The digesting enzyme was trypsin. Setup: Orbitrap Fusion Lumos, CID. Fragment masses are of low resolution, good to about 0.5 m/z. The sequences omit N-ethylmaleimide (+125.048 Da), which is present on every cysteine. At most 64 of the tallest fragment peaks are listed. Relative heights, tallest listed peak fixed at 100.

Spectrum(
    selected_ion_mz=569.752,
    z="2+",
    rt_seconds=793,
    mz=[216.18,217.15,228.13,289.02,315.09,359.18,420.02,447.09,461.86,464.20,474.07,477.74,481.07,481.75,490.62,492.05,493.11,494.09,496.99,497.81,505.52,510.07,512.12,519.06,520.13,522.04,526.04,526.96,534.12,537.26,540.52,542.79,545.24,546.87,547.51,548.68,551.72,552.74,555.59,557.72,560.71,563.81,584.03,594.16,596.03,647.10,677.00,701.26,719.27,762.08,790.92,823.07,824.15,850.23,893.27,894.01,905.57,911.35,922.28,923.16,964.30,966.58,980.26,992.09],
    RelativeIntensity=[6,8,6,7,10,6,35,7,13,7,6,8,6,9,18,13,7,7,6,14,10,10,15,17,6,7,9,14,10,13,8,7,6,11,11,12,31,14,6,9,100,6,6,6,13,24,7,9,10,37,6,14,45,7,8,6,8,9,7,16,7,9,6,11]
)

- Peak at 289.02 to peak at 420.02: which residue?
  The peaks are 131.00 apart, matching methionine (M) with residue mass 131.04.

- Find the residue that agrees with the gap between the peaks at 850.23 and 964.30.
  They sit 114.07 apart, and that matches asparagine (N) (residue mass 114.04).

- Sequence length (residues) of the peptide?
  The peptide has 10 residues.

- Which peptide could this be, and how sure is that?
  1) TGSMDQVMNR: 99%

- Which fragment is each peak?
  - y2, 289.02
- y3, 420.02
- y7^2, 447.09
- b5-18, 474.07
- y8^2, 490.62
- b5, 492.05
- y4, 519.06
- y4 M+1, 520.13
- p-18^2, 560.71
- y5, 647.10
- b7-18, 701.26
- b7, 719.27
- y6, 762.08
- b8, 850.23
- y7, 893.27
- b9, 964.30
- y8, 980.26

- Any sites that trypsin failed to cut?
  None were missed.

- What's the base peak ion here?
  The peak at m/z 560.71 is p-18^2: the whole peptide after loss of water.